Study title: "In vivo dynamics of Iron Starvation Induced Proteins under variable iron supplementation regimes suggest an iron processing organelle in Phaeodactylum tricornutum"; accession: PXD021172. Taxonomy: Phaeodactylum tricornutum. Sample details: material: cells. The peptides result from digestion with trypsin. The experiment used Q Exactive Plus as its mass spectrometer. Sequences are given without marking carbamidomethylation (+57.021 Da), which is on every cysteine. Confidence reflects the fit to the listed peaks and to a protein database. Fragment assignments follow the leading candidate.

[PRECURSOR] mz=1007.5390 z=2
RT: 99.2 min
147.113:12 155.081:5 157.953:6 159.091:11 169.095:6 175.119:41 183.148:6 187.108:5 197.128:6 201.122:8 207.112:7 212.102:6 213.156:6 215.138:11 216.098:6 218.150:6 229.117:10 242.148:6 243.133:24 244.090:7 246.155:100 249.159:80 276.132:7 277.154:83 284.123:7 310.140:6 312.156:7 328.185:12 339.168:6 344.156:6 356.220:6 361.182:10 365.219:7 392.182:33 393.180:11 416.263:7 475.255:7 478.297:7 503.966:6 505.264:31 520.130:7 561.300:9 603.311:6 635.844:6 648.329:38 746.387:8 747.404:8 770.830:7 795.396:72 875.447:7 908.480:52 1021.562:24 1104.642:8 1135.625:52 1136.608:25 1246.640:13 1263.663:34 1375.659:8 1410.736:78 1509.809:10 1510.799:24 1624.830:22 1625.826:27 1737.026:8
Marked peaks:
| m/z | ion |
|---|---|
| 175.119 | y1 |
| 201.122 | int. SL |
| 229.117 | int. LD |
| 246.155 | y2 |
| 249.159 | a2 |
| 276.132 | int. FQ |
| 277.154 | b2 |
| 328.185 | int. LDV |
| 344.156 | y3-NH3 |
| 361.182 | y3 |
| 392.182 | int. YLD |
| 475.255 | int. LDVF |
| 505.264 | b4 |
| 561.300 | y5 |
| 648.329 | y6 |
| 795.396 | y7 |
| 908.480 | y8 |
| 1021.562 | y9 |
| 1246.640 | y11-NH3 |
| 1263.663 | y11 |
| 1410.736 | y12 |
| 1509.809 | y13 |
| 1624.830 | y14 |
| 1625.826 | y14 iso1 |
First choice: LYLDVFQNLLFSSLDAR (very strong)
Modified residues: none | Formula: C94H144N22O27 | Precursor mass error: +3.1 ppm | Intensity explained: 68% | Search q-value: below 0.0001 | Order not fixed by the main ion series: L1-Y2, Q7-N8, S13-L14